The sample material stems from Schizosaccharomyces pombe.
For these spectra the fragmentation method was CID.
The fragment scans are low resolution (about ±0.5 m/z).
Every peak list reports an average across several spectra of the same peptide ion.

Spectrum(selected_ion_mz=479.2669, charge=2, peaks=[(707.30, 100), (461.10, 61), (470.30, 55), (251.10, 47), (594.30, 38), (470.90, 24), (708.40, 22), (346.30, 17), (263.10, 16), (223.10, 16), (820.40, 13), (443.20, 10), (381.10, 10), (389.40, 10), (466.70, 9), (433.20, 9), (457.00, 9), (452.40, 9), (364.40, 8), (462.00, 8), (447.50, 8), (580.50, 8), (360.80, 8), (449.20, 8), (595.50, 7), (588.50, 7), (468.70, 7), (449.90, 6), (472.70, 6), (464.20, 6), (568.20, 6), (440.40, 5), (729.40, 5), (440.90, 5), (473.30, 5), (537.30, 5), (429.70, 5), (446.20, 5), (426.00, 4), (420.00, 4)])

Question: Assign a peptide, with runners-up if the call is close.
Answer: HLIGFQSR
Estimated probability: 0.99

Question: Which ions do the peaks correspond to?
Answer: 537.30 y4, 594.30 y5, 707.30 y6, 820.40 y7, 251.10 b2, 568.20 b5, 346.30 b3-H2O, 223.10 a2, 470.30 precursor-H2O++, 708.40 y6 iso1